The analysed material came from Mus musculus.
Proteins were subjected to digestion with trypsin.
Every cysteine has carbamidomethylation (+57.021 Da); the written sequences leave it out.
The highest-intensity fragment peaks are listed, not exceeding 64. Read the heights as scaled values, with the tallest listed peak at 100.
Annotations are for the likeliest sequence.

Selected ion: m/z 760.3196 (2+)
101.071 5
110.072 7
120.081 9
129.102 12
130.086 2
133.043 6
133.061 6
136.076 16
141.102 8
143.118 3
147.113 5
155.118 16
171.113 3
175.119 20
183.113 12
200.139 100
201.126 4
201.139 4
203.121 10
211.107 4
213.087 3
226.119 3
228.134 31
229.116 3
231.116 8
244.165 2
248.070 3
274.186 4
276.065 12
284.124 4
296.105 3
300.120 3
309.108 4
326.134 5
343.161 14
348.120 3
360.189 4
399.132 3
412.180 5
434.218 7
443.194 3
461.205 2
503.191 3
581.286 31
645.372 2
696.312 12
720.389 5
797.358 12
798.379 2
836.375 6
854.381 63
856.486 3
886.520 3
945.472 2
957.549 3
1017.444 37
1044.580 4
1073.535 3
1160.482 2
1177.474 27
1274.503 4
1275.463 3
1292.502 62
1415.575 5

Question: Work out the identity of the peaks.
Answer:
175.119	y1 +R
274.186	y2 +V
434.218	y3 +C
581.286	y4 +F
696.312	y5 +D
797.358	y6 +T
854.381	y7 +G
1017.444	y8 +Y
1177.474	y9 +C
1292.502	y10 +D
228.134	b2 +NI
343.161	b3 +D
503.191	b4 +C
836.375	y7-18
1274.503	y10-18
211.107	b2-17
326.134	b3-17
200.139	a2
229.116	internal ID
248.070	internal DC-28
276.065	internal DC
120.081	Imm-F
133.043	Imm-C(cam)
136.076	Imm-Y

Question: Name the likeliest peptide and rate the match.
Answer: NIDCYGTDFCVR
Confidence: almost certain

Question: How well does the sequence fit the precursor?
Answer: Calc. m/z 760.3189, error +1.0 ppm.

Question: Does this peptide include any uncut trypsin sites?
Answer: It has none.